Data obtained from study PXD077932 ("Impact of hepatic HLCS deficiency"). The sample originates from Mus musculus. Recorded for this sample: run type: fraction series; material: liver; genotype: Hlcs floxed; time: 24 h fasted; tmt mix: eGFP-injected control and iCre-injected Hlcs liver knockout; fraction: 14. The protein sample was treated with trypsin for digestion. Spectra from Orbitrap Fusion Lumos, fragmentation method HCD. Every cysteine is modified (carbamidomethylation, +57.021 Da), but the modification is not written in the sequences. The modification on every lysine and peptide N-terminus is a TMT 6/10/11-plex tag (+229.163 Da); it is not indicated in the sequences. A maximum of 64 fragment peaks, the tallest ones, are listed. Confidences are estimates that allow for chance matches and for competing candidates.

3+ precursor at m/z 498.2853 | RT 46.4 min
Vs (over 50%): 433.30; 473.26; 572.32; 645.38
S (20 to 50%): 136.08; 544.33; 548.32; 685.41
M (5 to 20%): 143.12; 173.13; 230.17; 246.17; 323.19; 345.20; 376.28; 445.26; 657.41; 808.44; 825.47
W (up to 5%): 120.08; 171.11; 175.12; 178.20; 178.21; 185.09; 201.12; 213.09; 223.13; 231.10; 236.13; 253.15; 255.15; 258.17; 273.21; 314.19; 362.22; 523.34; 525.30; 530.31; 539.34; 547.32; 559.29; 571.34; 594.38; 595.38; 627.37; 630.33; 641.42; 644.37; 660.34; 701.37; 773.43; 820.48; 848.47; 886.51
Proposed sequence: DQVIYPDGK [99%]
Mods: only the fixed ones
Chemical formula: C62[13C]8H111N13[15N]2O20
Theoretical neutral mass: 1491.8339 Da
Precursor mass error: +0.1 ppm
Matched intensity: 87%
Bonds covered: 8 of 8
Protein match: ATP-binding cassette sub-family D member 3 (Abcd3, P55096)
Position in protein: 521-529
Species: Mus musculus
Fragment assignments:
376.28 → y(1)
433.30 → y(2)
548.32 → y(3)
645.38 → y(4)
323.19 → y(4)^2
808.44 → y(5)
345.20 → b(1)
473.26 → b(2)
572.32 → b(3)
685.41 → b(4)
848.47 → b(5)
530.31 → y(3)-18
627.37 → y(4)-18
314.19 → y(4)-18^2
445.26 → a(2)
544.33 → a(3)
657.41 → a(4)
820.48 → a(5)
185.09 → PD-28 internal
213.09 → PD internal
136.08 → imm(Y)
230.17 → whole tag